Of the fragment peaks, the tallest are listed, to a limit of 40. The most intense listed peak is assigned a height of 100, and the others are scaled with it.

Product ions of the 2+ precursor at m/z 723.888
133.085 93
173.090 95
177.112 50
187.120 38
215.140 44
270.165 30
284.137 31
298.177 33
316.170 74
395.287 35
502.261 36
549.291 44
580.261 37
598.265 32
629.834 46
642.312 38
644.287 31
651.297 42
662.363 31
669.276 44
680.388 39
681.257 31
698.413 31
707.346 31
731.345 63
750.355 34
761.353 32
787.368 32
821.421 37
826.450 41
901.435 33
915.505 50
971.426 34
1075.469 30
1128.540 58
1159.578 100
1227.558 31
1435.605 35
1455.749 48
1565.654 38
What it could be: {"TLTISSLQAEDVAV": "highly likely"}
PTMs: none
Elemental formula: C62H107N15O24
Explained intensity: 19%
Backbone bonds with an ion: 4 of 13
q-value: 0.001
Species: Homo sapiens
Annotated peaks: b2 = 215.140, b3-H2O = 298.177, b7-H2O = 698.413, y7 = 731.345, b9 = 915.505, b11 = 1159.578

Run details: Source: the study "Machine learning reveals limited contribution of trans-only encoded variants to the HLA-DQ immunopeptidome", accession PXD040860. Organism: Homo sapiens. Experimental condition: run type: fraction series; strain: IHW09052; material: HLA-homozygous B lymphoblastoid cells; medium: RPMI with 15% fetal bovine serum and sodium pyruvate; extract: HLA-DQ-bound peptides (SPVL3 antibody affinity eluate); fraction: RP-HPLC fraction 23. Digestion protocol: none (no protease). MS/MS acquired on TripleTOF 5600.